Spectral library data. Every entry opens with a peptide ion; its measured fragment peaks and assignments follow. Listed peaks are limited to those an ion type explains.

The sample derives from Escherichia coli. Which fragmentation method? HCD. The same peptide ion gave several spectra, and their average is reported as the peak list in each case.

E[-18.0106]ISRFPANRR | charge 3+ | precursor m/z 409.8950
[86.097,93] [L/I immonium]
[112.088,32] [R-NH3 immonium]
[120.081,100] [F immonium]
[141.102,7] [int PA-CO]
[157.109,6] [y1-H2O]
[158.093,7] [y1-NH3]
[169.098,15] [int PA]
[175.120,68] [y1]
[197.129,79] [a2]
[225.124,7] [b2]
[225.627,13] [b4-H2O^2]
[298.666,11] [y5-NH3^2]
[307.181,27] [y5^2]
[312.155,7] [b3]
[380.715,38] [y6^2]
[403.890,10] [precursor-H2O^3]
[404.223,19] [precursor-NH3^3]
[428.236,17] [y3-NH3]
[445.258,6] [y3]
[450.251,13] [b4-H2O]
[468.257,54] [b4]
[493.768,80] [y8-NH3^2]
[499.275,19] [y4-NH3]
[527.287,7] [b9^2]
[587.332,12] [a5]
[596.327,18] [y5-NH3]
[615.324,29] [b5]
Probability correct: 99%

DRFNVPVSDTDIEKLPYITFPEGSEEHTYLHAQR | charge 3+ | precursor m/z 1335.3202
[511.275,15] [y4]
[604.319,17] [a5]
[624.356,11] [y5]
[632.317,46] [b5]
[787.419,10] [y6]
[827.389,22] [y14^2]
[856.439,16] [b15-H2O^2]
[865.442,29] [b15^2]
[888.465,10] [y7]
[900.919,12] [y15^2]
[915.463,9] [b8]
[951.439,9] [y16^2]
[1025.526,16] [y8]
[1030.498,23] [b9]
[1102.569,8] [b19^2]
[1138.052,28] [y19^2]
[1138.543,48] [y19^2 isotope]
[1154.573,9] [y9]
[1167.579,8] [b20-NH3^2]
[1194.580,10] [y20^2]
[1246.576,38] [b11]
[1329.317,14] [precursor-H2O^3]
[1359.657,17] [b12]
[1379.689,11] [y23^2]
[1427.667,18] [y12]
[1487.751,12] [y25^2]
[1488.702,42] [b13]
[1616.794,16] [b14]
[1636.760,7] [y14-NH3]
[1653.766,100] [y14]
[1701.872,10] [a15]
[1712.861,10] [b15-NH3]
[1729.869,27] [b15]
[1800.837,22] [y15]
[1901.894,33] [y16]
[2275.100,33] [y19]
[2276.071,43] [y19 isotope]
Probability correct: 99%

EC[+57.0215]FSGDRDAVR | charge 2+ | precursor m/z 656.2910
[102.055,13] [a1]
[112.087,10] [R-NH3 immonium]
[120.081,31] [F immonium]
[133.043,2] [C(cam) immonium]
[158.092,11] [y1-NH3]
[175.119,100] [y1]
[207.113,3] [int FS-CO]
[235.107,2] [int FS]
[257.160,4] [y2-NH3]
[262.085,4] [a2]
[272.070,21] [b2-H2O]
[274.187,5] [y2]
[290.080,30] [b2]
[308.679,18] [y5^2]
[345.224,76] [y3]
[419.139,6] [b3-H2O]
[437.149,3] [b3]
[442.240,3] [y4-H2O]
[460.251,8] [y4]
[591.769,10] [y10^2]
[599.326,3] [y5-NH3]
[616.351,9] [y5]
[647.283,28] [precursor-H2O^2]
[714.351,3] [y6-NH3]
[771.374,17] [y7-NH3]
[858.404,28] [y8-NH3]
[949.343,5] [b8-H2O]
[967.356,36] [b8]
[1005.473,21] [y9-NH3]
[1038.397,5] [b9]
[1109.471,12] [a10]
[1137.460,20] [b10]
Probability correct: 99%